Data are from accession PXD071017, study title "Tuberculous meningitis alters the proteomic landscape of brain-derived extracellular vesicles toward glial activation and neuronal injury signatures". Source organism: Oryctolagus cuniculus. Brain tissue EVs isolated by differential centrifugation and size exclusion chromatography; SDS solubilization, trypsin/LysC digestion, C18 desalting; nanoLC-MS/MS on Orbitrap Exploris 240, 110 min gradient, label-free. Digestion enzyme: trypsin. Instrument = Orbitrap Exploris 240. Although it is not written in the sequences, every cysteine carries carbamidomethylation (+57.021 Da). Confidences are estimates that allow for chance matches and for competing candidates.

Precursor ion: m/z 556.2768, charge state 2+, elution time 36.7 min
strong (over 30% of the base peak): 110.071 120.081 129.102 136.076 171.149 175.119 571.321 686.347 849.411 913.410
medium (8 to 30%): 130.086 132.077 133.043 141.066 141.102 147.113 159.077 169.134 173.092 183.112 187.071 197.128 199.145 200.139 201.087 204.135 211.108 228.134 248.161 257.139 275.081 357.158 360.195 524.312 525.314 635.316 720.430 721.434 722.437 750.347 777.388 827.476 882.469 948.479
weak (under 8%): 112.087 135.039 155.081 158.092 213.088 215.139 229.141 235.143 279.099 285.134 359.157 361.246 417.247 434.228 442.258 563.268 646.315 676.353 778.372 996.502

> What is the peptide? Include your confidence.
VVYDAM[+15.9949]IER, very high, 99%

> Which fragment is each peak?
171.15 a(2)
849.41 y(7)-CH4SO
136.08 Y immonium
175.12 y(1)
571.32 y(5)-CH4SO
913.41 y(7)
686.35 y(6)-CH4SO
199.15 b(2)
750.35 y(6)
635.32 y(5)
948.48 y(8)-CH4SO
158.09 y(1)-NH3
112.09 R-NH3 immonium
417.25 y(3)

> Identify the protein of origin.
Receptor-type tyrosine-protein phosphatase zeta (PTPRZ1, G1T4Z5), residues 317 to 325.

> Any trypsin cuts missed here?
The peptide contains none.

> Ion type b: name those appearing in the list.
b2.